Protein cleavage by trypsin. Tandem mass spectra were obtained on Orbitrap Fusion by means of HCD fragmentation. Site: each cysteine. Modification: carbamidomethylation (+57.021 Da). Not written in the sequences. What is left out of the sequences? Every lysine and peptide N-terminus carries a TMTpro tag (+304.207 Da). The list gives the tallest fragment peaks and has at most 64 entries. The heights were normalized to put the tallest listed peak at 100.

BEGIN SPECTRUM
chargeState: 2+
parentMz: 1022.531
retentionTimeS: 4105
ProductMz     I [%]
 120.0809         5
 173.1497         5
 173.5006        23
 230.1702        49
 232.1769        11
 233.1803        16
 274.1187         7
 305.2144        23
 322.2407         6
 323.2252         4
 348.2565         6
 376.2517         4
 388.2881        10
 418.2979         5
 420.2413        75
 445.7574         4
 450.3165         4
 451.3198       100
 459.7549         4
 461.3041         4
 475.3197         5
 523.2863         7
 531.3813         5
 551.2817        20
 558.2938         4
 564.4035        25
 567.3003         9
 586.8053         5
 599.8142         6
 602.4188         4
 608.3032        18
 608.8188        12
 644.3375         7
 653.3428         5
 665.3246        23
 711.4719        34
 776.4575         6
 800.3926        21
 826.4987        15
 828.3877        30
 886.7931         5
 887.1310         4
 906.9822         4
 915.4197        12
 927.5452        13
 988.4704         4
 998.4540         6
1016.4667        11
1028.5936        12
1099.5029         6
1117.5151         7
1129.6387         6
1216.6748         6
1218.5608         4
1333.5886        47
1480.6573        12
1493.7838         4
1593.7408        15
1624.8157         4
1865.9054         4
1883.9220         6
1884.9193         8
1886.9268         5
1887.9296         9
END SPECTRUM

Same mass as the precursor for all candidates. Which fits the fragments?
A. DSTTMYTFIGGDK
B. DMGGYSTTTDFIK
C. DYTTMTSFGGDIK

Best fit: B

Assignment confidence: firm
Peak labels: 451.3198 [y1], 420.2413 [b1], 1333.5886 [b10], 711.4719 [y3], 828.3877 [b5], 564.4035 [y2], 665.3246 [b4], 305.2144 [whole tag], 800.3926 [a5], 551.2817 [b2], 608.3032 [b3], 826.4987 [y4], 1593.7408 [b12], 927.5452 [y5], 1480.6573 [b11], 915.4197 [b6], 1028.5936 [y6], 1016.4667 [b7], 523.2863 [a2], 1117.5151 [b8], 1129.6387 [y7], 998.4540 [b7-H2O], 1216.6748 [y8], 1099.5029 [b8-H2O], 120.0809 [F immonium], 1624.8157 [y12], 1218.5608 [b9], 988.4704 [a7], 1493.7838 [y11]